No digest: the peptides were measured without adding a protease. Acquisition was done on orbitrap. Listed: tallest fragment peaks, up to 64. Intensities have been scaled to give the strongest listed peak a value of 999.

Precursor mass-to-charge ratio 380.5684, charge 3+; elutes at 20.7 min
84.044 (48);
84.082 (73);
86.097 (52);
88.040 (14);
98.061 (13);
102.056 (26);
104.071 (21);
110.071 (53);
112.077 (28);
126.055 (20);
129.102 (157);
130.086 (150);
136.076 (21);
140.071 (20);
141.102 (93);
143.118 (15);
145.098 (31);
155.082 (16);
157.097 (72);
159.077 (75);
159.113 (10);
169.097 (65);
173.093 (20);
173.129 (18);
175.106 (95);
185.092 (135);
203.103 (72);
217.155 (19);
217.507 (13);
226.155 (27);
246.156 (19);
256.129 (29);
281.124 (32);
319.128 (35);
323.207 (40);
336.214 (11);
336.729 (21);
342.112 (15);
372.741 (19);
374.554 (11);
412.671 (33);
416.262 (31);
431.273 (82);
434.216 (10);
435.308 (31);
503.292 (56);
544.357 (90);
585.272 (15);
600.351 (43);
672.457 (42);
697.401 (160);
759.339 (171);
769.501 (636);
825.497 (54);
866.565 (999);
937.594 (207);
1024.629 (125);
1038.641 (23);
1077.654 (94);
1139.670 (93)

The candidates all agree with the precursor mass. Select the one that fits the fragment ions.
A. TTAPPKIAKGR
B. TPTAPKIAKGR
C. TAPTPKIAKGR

Answer A: TTAPPKIAKGR.

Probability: 99%
Ion assignments: 866.565: y8, 769.501: y7, 937.594: y9, 185.092: b2-H2O, 175.106: a2, 141.102: int. AP-CO, 544.357: y5, 431.273: y4, 84.082: Imm-K-NH3, 203.103: b2, 169.097: int. AP, 86.097: Imm-L/I, 672.457: y6, 323.207: int. PPK, 145.098: int. TA-CO, 256.129: b3-H2O, 226.155: int. PK, 1038.641: y10, 336.729: y6++, 173.093: int. TA, 155.082: int. TA-H2O
Further peaks fit a co-eluting peptide: DAKKPPSGIAR (3+), giving 246.156: y2, 416.262: y4, 503.292: y5, 600.351: y6, 697.401: y7, 825.497: y8, 1024.629: y10